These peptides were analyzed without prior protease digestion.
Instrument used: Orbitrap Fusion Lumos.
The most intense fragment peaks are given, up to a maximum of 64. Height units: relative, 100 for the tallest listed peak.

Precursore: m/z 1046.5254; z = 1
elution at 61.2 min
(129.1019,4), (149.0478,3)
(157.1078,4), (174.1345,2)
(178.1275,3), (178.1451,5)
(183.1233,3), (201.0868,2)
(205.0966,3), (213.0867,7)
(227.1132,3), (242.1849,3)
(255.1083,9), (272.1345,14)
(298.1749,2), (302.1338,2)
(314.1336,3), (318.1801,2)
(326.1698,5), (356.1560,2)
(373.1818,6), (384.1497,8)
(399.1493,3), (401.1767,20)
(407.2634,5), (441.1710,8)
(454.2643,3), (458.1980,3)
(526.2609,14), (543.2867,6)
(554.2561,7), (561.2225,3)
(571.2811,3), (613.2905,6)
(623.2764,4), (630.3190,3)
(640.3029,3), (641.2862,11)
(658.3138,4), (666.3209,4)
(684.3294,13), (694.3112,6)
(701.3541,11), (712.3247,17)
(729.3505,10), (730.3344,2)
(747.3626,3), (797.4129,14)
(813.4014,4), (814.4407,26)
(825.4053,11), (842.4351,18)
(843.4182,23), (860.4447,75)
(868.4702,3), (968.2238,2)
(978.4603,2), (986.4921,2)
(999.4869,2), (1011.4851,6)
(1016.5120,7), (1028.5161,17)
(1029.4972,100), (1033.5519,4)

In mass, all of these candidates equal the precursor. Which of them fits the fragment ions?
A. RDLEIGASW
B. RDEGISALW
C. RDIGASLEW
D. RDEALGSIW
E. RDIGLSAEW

Option: B; peptide: RDEGISALW.

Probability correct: 99%
Marked peaks: 205.0966 [y1]; 272.1345 [b2]; 318.1801 [y2]; 373.1818 [a3]; 401.1767 [b3]; 441.1710 [b4-NH3]; 458.1980 [b4]; 543.2867 [a5]; 554.2561 [b5-NH3]; 571.2811 [b5]; 630.3190 [a6]; 640.3029 [b6-H2O]; 641.2862 [b6-NH3]; 658.3138 [b6]; 701.3541 [a7]; 712.3247 [b7-NH3]; 729.3505 [b7]; 814.4407 [a8]; 825.4053 [b8-NH3]; 842.4351 [b8]; 1028.5161 [parent-H2O]; 1029.4972 [parent-NH3]